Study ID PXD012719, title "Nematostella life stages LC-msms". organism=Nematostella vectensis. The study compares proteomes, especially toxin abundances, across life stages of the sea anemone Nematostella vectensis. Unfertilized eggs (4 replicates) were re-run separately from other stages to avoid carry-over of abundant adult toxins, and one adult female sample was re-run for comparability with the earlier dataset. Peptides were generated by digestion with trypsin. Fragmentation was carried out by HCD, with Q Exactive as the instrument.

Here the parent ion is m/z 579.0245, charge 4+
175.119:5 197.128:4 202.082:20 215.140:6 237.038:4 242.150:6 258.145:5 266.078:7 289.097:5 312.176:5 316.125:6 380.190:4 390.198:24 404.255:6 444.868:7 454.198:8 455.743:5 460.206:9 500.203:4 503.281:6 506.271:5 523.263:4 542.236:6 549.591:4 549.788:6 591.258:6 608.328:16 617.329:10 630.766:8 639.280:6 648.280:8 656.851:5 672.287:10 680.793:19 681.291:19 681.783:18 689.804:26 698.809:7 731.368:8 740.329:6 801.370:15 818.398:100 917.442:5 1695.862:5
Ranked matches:
  ELHDNNKENSNTVSNNINEK [90%]
Molecular formula: C92H149N31O39; Theoretical neutral mass: 2312.0629 Da; Intensity explained: 55%; Bonds covered: 9 of 19; Taxon: Nematostella vectensis; Neutral mass: 2312.069 Da; Stretches of unproven order: E1-H3, D4-S10, N18-K20
Peak assignments:
390.198,y3
503.281,y4
617.329,y5
731.368,y6
818.398,y7
380.190,b3
591.258,b10++
648.280,b11++
698.809,b12++
258.145,y2-H2O
801.370,y7-NH3
639.280,b11-H2O++
689.804,b12-H2O++
215.140,a2
202.082,internal-NS
316.125,internal-NSN